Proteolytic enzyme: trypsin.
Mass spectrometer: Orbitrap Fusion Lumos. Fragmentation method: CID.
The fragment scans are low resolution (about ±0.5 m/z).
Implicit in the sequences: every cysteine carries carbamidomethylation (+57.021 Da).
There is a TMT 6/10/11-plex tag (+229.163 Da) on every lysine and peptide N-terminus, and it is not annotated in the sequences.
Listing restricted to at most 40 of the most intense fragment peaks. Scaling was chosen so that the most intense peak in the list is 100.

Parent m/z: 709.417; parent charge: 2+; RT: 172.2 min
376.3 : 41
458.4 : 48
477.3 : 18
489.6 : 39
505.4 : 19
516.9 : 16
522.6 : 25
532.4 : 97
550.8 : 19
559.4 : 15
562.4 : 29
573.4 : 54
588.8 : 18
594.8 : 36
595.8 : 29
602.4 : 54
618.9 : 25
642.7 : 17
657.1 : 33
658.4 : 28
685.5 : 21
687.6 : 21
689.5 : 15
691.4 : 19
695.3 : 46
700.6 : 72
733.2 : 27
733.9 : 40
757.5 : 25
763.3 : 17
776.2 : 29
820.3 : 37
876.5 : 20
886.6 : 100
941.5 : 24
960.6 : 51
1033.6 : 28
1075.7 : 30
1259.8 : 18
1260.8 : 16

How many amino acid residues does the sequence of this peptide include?
10 residues long.

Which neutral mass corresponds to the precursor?
1416.819 Da, which is the difference m/z − 1.00728 multiplied by 2.

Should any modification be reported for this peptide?
No, none to report.

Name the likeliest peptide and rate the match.
LDTVVEFPIR 99%

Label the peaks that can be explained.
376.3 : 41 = ?
458.4 : 48 = b2+
477.3 : 18 = ?
489.6 : 39 = ?
505.4 : 19 = ?
516.9 : 16 = ?
522.6 : 25 = ?
532.4 : 97 = y4+
550.8 : 19 = ?
559.4 : 15 = b3+
562.4 : 29 = ?
573.4 : 54 = ?
588.8 : 18 = ?
594.8 : 36 = ?
595.8 : 29 = ?
602.4 : 54 = ?
618.9 : 25 = ?
642.7 : 17 = ?
657.1 : 33 = ?
658.4 : 28 = b4+
685.5 : 21 = ?
687.6 : 21 = ?
689.5 : 15 = ?
691.4 : 19 = ?
695.3 : 46 = ?
700.6 : 72 = p-H2O++
733.2 : 27 = ?
733.9 : 40 = ?
757.5 : 25 = b5+
763.3 : 17 = ?
776.2 : 29 = ?
820.3 : 37 = ?
876.5 : 20 = ?
886.6 : 100 = b6+
941.5 : 24 = ?
960.6 : 51 = y8+
1033.6 : 28 = b7+
1075.7 : 30 = y9+
1259.8 : 18 = ?
1260.8 : 16 = ?

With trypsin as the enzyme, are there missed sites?
None were missed.

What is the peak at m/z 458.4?
The signal at m/z 458.4 is annotated b2+: the first 2 residues (LD), charge 1+.